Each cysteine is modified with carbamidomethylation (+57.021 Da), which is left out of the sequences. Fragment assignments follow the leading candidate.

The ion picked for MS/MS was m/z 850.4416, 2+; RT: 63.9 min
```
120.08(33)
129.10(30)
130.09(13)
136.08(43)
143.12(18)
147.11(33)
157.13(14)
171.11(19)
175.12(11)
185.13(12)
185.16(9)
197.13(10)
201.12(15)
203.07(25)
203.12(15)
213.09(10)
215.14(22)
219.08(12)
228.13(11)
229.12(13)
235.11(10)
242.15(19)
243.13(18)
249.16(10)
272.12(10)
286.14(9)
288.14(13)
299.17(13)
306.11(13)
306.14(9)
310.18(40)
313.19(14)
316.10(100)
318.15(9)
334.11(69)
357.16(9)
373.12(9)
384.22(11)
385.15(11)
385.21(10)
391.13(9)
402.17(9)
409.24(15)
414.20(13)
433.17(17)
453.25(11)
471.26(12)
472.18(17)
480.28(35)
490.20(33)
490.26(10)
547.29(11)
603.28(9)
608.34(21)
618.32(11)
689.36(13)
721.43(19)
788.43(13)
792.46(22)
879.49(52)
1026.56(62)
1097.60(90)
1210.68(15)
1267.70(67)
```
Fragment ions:
- 147.11: y1 +K
- 310.18: y2 +Y
- 409.24: y3 +V
- 480.28: y4 +A
- 608.34: y5 +Q
- 721.43: y6 +L
- 792.46: y7 +A
- 879.49: y8 +S
- 1026.56: y9 +F
- 1097.60: y10 +A
- 1210.68: y11 +I
- 1267.70: y12 +G
- 203.07: b2 +DS
- 334.11: b3 +M
- 433.17: b4 +V
- 490.20: b5 +G
- 603.28: b6 +I
- 129.10: y1-H2O
- 130.09: y1-NH3
- 316.10: b3-H2O
- 472.18: b5-H2O
- 306.11: a3
- 143.12: int GI-CO
- 157.13: int IA-CO
- 171.11: int GI
- 185.13: int IA
- 219.08: int SM
- 235.11: int FS
- 242.15: int LQ
- 288.14: int MVG
- 299.17: int QAV
- 306.14: int AFS
- 313.19: int ALQ
- 318.15: int SMV
- 384.22: int ALQA
- 120.08: immonium F
- 136.08: immonium Y
Sequence: DSMVGIAFSALQAVYK [99%]
Molecular formula: C77H122N18O23S; Calculated monoisotopic mass: 1698.8651 Da; Mass error: +2.1 ppm; Intensity explained: 77%; Bonds covered: 14 of 15; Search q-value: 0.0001; Protein match: Ig domain protein (Cthe_2348, A3DHX1); Stretches of unproven order: D1-S2

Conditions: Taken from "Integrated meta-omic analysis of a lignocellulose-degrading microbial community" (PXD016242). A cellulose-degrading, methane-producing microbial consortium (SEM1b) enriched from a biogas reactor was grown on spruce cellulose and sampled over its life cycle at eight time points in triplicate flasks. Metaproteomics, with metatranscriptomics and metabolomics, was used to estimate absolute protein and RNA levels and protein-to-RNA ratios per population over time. Recorded for this sample: organism: SEM1b microbial consortium (Ruminiclostridium thermocellum, Coprothermobacter proteolyticus, Methanothermobacter thermautotrophicus and others); material: cells from culture; medium: spruce cellulose medium; time: 13 h. Proteins were subjected to digestion with trypsin. The mass spectrometer used was Q Exactive, with HCD as the fragmentation method.